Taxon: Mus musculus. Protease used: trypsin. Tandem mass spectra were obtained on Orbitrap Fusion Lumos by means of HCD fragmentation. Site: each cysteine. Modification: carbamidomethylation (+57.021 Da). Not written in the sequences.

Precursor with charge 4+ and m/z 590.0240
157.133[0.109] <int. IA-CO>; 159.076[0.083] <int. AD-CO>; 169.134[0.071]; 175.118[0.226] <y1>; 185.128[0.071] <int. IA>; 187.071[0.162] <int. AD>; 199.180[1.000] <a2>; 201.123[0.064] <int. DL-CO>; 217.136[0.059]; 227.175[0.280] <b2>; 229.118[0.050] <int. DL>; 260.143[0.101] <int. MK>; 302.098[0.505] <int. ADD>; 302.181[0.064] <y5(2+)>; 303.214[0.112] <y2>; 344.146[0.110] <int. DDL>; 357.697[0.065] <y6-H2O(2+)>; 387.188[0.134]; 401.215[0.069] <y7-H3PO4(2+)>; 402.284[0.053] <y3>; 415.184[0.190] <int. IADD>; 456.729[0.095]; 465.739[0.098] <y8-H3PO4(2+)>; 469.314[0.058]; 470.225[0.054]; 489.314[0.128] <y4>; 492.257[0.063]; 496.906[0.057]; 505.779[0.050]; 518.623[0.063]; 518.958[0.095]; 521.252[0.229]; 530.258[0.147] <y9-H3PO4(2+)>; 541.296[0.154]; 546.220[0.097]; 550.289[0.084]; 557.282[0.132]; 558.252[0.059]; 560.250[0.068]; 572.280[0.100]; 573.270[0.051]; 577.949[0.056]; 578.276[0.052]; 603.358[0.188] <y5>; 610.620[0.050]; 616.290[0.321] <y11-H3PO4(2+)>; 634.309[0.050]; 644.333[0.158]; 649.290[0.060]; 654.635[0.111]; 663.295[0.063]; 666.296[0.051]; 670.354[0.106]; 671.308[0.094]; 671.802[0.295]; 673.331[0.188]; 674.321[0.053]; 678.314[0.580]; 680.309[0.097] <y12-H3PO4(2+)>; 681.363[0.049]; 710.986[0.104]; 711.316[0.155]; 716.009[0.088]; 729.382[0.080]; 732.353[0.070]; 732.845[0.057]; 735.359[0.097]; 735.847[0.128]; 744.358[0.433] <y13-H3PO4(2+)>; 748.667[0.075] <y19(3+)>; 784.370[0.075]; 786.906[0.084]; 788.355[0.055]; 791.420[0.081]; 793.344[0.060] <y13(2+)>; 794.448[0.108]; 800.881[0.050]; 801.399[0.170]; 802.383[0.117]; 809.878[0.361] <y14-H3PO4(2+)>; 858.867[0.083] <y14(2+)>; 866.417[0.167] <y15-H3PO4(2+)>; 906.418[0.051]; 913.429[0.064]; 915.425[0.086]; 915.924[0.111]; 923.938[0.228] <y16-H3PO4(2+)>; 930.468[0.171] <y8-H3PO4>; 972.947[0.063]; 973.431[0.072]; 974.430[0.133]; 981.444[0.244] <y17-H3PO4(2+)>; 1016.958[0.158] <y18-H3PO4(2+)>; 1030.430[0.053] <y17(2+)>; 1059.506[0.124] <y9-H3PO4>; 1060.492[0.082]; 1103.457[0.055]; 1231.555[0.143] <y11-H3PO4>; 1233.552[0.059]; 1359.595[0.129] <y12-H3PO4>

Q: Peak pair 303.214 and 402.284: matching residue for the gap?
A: The separation is 99.070, consistent with valine (V) at residue mass 99.068.

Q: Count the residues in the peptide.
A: It contains 20 residues.

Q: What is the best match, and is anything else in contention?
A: IIADDLMKQGDEES(+79.97)ENSVKR
Match confidence: 0.99

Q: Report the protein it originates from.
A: Adenylate cyclase type 9 (Adcy9, P51830), residues 341 to 360.

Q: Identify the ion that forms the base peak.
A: Peak m/z 199.180 -> a2: the first 2 residues (II), charge 1+, minus CO.

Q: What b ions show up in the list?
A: b2.